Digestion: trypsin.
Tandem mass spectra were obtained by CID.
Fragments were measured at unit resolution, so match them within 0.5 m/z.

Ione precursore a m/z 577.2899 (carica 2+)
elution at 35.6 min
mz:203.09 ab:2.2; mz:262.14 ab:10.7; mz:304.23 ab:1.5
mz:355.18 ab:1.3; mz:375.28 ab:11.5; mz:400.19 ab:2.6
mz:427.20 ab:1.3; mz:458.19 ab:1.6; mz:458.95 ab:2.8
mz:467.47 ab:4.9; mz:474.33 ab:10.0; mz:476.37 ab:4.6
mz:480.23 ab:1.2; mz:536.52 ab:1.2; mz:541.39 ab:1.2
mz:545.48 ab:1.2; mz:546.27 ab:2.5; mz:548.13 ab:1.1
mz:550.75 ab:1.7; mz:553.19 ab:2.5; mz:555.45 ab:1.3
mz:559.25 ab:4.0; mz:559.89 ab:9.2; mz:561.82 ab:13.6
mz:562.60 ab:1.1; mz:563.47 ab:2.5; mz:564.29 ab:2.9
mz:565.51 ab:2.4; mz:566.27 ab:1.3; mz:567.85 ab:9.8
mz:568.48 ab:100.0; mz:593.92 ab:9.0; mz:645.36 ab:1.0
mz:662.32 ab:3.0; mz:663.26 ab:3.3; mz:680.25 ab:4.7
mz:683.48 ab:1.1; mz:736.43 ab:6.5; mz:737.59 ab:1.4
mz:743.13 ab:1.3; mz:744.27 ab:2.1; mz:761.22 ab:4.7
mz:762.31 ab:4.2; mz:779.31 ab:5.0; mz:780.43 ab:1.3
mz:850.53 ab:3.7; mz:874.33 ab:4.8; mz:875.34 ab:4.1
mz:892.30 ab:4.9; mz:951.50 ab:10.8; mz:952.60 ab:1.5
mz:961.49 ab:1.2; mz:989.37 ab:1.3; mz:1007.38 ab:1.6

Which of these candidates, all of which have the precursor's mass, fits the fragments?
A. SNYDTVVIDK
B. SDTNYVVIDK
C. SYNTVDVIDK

Select B (SDTNYVVIDK). Count of matched b and y ions: 10 for A, 13 for B and 8 for C.

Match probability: 99%
Marked peaks: y2 262.14; y3 375.28; y4 474.33; y6 736.43; y7 850.53; y8 951.50; y8++ 476.37; b2 203.09; b6 680.25; b7 779.31; b8 892.30; b4-H2O 400.19; b5-NH3 564.29; b6-H2O 662.32; b6-NH3 663.26; b8-H2O 874.33; a5 553.19; precursor-H2O++ 568.48; y6 13C 737.59; b7 13C 780.43; y8 13C 952.60